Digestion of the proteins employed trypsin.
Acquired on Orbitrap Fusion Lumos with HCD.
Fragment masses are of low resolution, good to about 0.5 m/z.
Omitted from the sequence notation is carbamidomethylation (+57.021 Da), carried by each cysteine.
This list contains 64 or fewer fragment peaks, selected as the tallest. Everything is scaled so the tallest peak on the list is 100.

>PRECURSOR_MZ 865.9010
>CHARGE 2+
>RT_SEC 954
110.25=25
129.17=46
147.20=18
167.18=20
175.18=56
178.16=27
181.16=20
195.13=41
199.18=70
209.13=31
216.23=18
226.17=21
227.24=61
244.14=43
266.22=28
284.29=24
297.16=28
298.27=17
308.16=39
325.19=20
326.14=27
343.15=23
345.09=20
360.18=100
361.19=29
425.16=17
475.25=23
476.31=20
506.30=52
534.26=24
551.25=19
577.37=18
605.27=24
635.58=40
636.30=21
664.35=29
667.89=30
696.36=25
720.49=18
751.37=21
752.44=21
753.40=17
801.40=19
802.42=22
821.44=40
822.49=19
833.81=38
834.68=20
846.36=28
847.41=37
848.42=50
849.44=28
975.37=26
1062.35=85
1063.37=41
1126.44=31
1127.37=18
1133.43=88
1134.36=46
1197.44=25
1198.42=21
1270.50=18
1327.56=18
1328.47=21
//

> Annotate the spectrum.
175.18 y1
199.18 a2
209.13 b2-H2O
227.24 b2
343.15 y4-NH3
360.18 y4
361.19 y4 isotope
475.25 y5
534.26 b5
577.37 a6
605.27 y6-NH3 or b6
664.35 a7
667.89 y12^2+
696.36 y13^2+
821.44 b8
822.49 b8 isotope
1126.44 y10
1127.37 y10 isotope
1197.44 y11
1198.42 y11 isotope

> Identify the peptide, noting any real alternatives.
LLLGHASECQM[+15.9949]DGAGR
Est. probability: 0.99

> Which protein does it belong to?
Transcriptional regulator MraZ (mraZ, P65435), residues 76 to 91.

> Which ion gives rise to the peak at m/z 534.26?
Ion: b5. m/z: 534.26. Corresponds to the first 5 residues (LLLGH), charge 1+.